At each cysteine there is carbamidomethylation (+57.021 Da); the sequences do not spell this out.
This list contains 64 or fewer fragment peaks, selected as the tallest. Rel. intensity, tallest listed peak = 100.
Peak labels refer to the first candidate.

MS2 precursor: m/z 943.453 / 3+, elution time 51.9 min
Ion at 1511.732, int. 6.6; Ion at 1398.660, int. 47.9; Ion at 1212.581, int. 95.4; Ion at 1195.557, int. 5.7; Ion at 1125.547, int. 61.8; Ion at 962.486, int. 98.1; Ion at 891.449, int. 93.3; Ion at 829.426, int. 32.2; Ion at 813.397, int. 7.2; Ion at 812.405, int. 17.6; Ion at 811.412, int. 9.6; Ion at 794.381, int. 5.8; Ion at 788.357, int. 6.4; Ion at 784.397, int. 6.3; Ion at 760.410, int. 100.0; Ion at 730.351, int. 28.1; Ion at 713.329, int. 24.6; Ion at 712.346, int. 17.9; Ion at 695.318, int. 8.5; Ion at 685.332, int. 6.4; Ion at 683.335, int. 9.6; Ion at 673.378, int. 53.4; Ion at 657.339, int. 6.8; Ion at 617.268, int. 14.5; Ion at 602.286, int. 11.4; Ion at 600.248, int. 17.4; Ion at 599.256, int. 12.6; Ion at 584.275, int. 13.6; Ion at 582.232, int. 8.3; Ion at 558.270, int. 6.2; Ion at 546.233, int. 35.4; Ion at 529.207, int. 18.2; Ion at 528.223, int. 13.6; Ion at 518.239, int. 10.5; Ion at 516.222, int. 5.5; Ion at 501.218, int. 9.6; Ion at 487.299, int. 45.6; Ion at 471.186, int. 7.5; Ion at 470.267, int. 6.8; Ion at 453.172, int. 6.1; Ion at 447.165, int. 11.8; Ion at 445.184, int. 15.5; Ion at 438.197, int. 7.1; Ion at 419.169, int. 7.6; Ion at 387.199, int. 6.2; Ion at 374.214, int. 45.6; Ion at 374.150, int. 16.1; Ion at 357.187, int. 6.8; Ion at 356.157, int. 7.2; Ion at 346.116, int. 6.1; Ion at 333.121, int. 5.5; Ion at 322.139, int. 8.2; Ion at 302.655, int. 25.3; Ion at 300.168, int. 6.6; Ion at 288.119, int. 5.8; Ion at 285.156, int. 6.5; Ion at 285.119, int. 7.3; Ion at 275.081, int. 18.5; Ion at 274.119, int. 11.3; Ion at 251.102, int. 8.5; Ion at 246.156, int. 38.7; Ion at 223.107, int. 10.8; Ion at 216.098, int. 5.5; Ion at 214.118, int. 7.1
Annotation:
246.156 y2 +AR
374.214 y3 +Q
487.299 y4 +L
673.378 y5 +W
760.410 y6 +S
891.449 y7 +M
962.486 y8 +A
1125.547 y9 +Y
1212.581 y10 +S
1398.660 y11 +W
1511.732 y12 +L
333.121 b3 +TAC
447.165 b4 +N
546.233 b5 +V
617.268 b6 +A
730.351 b7 +L
829.426 b8 +V
357.187 y3-NH3
470.267 y4-NH3
1195.557 y10-NH3
528.223 b5-H2O
529.207 b5-NH3
599.256 b6-H2O
600.248 b6-NH3
712.346 b7-H2O
713.329 b7-NH3
811.412 b8-H2O
419.169 a4
518.239 a5
214.118 internal NV
216.098 internal TGG
223.107 internal SY-CO
251.102 internal SY
274.119 internal WS
275.081 internal CN
285.156 internal NVA
288.119 internal GET
300.168 internal LW
322.139 internal SYA
346.116 internal ACN
374.150 internal CNV
387.199 internal SLW
445.184 internal ACNV
Rank 1: TACNVALVGETGGSLWSYAMSWLQAR (prob. 0.99)
Modified residues: only the fixed ones
Elemental formula: C124H190N34O38S2
Cleavages seen: 17 of 25
Source protein: MICOS complex subunit MIC60 (EmuJ_000851600, A0A068Y803)
Taxon: Echinococcus multilocularis

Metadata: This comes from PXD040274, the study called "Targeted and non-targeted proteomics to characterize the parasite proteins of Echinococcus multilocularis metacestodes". Organism: Echinococcus multilocularis. The sample: material: metacestode vesicle tissue; method: nanoLC C18, Q Exactive, data-dependent label-free. Peptides were generated by digestion with trypsin. Which fragmentation method? HCD.